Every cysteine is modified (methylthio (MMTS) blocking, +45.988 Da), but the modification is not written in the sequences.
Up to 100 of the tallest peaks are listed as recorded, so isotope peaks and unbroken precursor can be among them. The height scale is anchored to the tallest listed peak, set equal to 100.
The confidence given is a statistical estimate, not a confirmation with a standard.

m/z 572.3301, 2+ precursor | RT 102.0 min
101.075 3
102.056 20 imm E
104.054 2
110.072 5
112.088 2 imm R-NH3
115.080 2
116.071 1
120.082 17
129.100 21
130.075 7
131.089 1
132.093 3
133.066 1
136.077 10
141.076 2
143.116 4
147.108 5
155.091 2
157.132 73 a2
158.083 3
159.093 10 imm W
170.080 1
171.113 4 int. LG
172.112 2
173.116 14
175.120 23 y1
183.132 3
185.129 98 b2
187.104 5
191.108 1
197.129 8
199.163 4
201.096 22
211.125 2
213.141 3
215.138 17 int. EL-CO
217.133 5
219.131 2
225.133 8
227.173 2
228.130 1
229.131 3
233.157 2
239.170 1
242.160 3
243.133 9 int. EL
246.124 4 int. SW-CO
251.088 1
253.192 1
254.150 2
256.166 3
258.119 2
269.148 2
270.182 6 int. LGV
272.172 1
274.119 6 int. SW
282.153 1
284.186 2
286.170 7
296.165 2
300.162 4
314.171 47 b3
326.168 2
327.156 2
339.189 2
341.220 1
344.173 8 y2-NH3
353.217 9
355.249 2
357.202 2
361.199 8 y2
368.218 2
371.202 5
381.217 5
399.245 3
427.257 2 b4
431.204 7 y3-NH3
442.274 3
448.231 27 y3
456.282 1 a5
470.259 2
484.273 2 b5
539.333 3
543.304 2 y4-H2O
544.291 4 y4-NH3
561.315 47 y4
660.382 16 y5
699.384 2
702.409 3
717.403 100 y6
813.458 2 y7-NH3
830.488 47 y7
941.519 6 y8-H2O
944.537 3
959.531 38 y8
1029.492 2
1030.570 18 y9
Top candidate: LAELGVLSWR
Certainty: 0.99
Chemical formula: C53H86N14O14; Explained intensity: 71%; Cleavages seen: 9 of 9; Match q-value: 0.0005

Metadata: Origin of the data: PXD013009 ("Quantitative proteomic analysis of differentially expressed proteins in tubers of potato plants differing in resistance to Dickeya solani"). Source organism: Solanum tuberosum. The protease used was trypsin. Spectra were acquired on Q Exactive.